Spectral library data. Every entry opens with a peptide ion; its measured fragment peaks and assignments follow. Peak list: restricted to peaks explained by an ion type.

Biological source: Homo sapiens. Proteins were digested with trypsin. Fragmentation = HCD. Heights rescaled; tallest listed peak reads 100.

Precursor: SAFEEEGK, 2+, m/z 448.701
84.045;11 immonium E-H2O
84.082;42 immonium K-NH3
102.056;7 immonium E
120.081;71 immonium F
129.103;44 y1-H2O
130.087;16 y1-NH3
131.082;100 a2
147.113;22 y1
159.077;42 b2
204.135;22 y2
249.124;12 int(FE-CO)
277.118;10 int(FE)
315.167;9 y3-H2O
316.114;6 int(EEG)
333.178;9 y3
369.669;9 y6++
444.212;9 y4-H2O
462.220;17 y4
573.252;7 y5-H2O
591.263;20 y5
738.332;23 y6
Assignment confidence: probable

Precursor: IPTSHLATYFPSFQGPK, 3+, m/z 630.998
130.087;11 y1-NH3
136.076;43 immonium Y
147.113;18 y1
155.081;7 int(GP)
157.134;13 int(LA-CO)
185.129;10 int(LA)
251.150;12 int(HL)
301.188;13 y3
380.703;26 y7++
536.288;13 b5
576.317;12 y5
607.321;11 int(PTSHLA)
663.349;23 y6
760.400;100 y7
803.437;20 b8-H2O
821.461;8 b8
907.475;16 y8
966.506;8 b9-H2O
984.529;9 b9
Assignment confidence: confident

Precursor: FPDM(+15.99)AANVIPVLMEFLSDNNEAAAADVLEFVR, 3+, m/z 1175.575
261.091;11 int(ME)
310.214;26 int(VIP)
421.257;33 y3
550.299;31 y4
570.299;36 int(PVLME)
616.245;10 int(PDM(+15.99)AAN)
663.385;31 y5
717.363;11 int(PVLMEF)
762.455;26 y6
763.310;10 b7
845.345;14 b8-NH3
862.376;22 b8
948.518;47 y8
958.437;31 b9-NH3
975.461;100 b9
1019.554;60 y9
1090.594;44 y10
1161.632;58 y11
1171.585;23 b11
1284.654;14 b12
1290.672;23 y12
1404.709;19 y13
1518.755;15 y14
1633.784;22 y15
1703.800;11 y16-NH3
1720.817;38 y16
Assignment confidence: confident